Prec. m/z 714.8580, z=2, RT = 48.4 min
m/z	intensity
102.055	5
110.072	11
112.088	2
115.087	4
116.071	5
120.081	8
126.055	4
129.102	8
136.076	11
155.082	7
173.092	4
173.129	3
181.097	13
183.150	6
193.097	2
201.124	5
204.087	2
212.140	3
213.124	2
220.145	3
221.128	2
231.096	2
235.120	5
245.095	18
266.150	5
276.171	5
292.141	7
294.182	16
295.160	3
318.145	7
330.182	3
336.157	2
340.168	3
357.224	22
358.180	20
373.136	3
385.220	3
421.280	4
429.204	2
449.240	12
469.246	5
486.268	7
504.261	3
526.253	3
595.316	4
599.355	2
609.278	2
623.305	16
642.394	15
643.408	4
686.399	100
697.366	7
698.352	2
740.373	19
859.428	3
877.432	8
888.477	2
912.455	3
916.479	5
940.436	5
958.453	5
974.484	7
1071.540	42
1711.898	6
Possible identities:
#1 M[Oxidation]PLPPHPGHPGYI - 0.99
PTMs: oxidation on M1
Error: -0.4 ppm
Bond coverage: 6 of 12
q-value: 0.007
Neutral mass: 1427.701 Da
Order not shown by the fragments: M1-P2, P7-H9, P10-I13
Explained peaks: 449.24 -> y4, 740.37 -> y7, 877.43 -> y8, 974.48 -> y9, 1071.54 -> y10, 245.10 -> b2, 358.18 -> b3, 181.10 -> b2-64, 294.18 -> b3-64, 340.17 -> b3-18, 916.48 -> b9-64, 330.18 -> a3, 292.14 -> int HPG, 318.15 -> int PGY, 526.25 -> int PHPGH, 609.28 -> int PGHPGY, 623.31 -> int PPHPGH, 110.07 -> imm(H), 136.08 -> imm(Y)

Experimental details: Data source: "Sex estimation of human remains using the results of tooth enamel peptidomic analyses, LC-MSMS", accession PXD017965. The sample under study is from Homo sapiens. Sample conditions: material: tooth enamel (archaeological remains). The samples were not digested with a protease. These spectra were measured on Q Exactive.